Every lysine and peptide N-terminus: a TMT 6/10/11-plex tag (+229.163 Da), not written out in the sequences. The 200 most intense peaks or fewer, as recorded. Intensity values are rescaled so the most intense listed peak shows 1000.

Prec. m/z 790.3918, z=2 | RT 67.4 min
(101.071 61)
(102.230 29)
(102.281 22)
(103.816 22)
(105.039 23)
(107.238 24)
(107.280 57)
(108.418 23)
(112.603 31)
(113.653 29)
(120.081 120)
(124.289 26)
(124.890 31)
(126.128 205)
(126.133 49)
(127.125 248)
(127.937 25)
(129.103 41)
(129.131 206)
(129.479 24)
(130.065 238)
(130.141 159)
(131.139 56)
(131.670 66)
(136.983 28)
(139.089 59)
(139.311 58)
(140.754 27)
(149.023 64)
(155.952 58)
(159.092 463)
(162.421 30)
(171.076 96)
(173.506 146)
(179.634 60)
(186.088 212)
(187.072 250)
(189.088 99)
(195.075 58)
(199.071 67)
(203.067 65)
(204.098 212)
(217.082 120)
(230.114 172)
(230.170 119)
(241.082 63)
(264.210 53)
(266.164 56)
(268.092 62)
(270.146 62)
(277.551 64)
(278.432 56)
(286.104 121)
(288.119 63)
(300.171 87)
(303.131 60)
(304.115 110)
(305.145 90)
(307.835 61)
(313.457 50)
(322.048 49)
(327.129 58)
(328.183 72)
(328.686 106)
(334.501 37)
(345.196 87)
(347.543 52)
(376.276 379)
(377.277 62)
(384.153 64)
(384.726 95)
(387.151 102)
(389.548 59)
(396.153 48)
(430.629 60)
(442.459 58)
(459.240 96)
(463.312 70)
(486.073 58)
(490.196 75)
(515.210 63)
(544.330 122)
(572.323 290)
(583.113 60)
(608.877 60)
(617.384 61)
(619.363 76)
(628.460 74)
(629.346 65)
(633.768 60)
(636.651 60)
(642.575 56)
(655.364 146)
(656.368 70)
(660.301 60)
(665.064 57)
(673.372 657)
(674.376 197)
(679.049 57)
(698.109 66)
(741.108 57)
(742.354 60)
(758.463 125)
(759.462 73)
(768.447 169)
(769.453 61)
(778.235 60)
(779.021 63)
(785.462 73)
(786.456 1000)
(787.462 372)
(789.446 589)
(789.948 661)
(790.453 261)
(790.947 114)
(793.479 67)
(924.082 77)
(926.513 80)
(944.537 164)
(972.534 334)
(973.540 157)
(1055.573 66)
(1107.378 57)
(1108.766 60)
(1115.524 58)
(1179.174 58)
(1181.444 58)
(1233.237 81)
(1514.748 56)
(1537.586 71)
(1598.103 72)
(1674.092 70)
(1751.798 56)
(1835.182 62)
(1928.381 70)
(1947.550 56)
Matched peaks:
204.098,y2
305.145,y3
345.196,b1
459.240,b2
572.323,b3
673.372,b4
786.456,b5
972.534,b6
186.088,y2-H2O
187.072,y2-NH3
288.119,y3-NH3
655.364,b4-H2O
768.447,b5-H2O
1055.573,b7-H2O
544.330,a3
758.463,a5
944.537,a6
286.104,int TSD-H2O
304.115,int TSD
490.196,int WTSD
101.071,imm Q
159.092,imm W
230.170,cleaved tag
126.128,reporter
126.133,reporter
127.125,reporter
129.131,reporter
130.141,reporter
131.139,reporter
656.368,b4-H2O 13C
674.376,b4 13C
759.462,a5 13C
769.453,b5-H2O 13C
787.462,b5 13C
973.540,b6 13C
Likeliest peptide: DNLTLWTSDTQG
Match confidence: 99%
Next best: none
PTMs: only the fixed ones | Mass error: -2.4 ppm | Protein's organism: Homo sapiens | Observed mass: 1578.769 Da | Specificity: one end was not made by the enzyme | Order not shown by the fragments: T7-D9, Q11-G12

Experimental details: The sample material stems from Homo sapiens. Phosphoproteomic comparison of non-functioning pituitary neuroendocrine tumours grouped as non-invasive/non-recurrent, invasive and recurrent, aiming to find phosphorylation markers of recurrence after surgery. Tumour lysates were pooled per subgroup, TMT 4-plex labelled, combined, fractionated into 12 fractions and each fraction run in duplicate. Experimental condition: material: pituitary tumour tissue; clinical group: non-functioning pituitary tumour; extract: TiO2 phosphopeptide enrichment; tmt channels: non-invasive/non-recurrent (126), invasive (127, 129), recurrent (130); fraction: bRPLC fraction 12. The peptides come from proteins digested with trypsin. MS2 spectra: HCD, acquired on LTQ Orbitrap.